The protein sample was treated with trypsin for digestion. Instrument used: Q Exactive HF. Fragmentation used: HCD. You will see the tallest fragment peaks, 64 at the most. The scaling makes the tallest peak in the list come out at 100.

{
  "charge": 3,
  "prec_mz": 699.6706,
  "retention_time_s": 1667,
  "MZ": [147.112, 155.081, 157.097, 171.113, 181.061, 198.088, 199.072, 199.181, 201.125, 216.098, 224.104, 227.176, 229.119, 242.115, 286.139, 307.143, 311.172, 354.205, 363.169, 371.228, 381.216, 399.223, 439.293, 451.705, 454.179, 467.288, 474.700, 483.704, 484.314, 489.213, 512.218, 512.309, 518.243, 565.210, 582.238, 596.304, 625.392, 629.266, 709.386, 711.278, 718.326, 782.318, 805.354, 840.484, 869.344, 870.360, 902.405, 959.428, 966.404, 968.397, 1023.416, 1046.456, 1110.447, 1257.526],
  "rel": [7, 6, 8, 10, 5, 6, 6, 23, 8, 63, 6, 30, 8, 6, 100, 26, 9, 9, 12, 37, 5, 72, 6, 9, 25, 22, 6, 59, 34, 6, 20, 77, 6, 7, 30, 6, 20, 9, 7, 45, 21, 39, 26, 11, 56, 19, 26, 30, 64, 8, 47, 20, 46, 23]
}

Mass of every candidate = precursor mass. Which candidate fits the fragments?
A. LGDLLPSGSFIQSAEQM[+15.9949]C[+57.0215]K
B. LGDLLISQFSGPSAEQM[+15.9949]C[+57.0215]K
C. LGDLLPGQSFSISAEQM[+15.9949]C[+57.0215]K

B (LGDLLISQFSGPSAEQM[+15.9949]C[+57.0215]K).

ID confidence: 0.99
Assignments: y1 147.112, int. GP 155.081, b2 171.113, int. SQ-H2O 198.088, int. LL-CO 199.181, int. IS 201.125, int. SQ 216.098, int. SGP-H2O 224.104, int. LL 227.176, int. DL 229.119, int. SGP 242.115, b3 286.139, y2 307.143, int. SQF 363.169, a4 371.228, b4-H2O 381.216, b4 399.223, y8-CH4SO++ 451.705, y3 454.179, y8-H2O++ 474.700, y8++ 483.704, a5 484.314, y9++ 512.218, b5 512.309, y4-CH4SO 518.243, y4-NH3 565.210, y4 582.238, b6 625.392, y11++ 629.266, y5 711.278, y6 782.318, y7-CH4SO 805.354, b8 840.484, y7 869.344, y8-CH4SO 902.405, y9-CH4SO 959.428, y8 966.404, y9 1023.416, y10-CH4SO 1046.456, y10 1110.447, y11 1257.526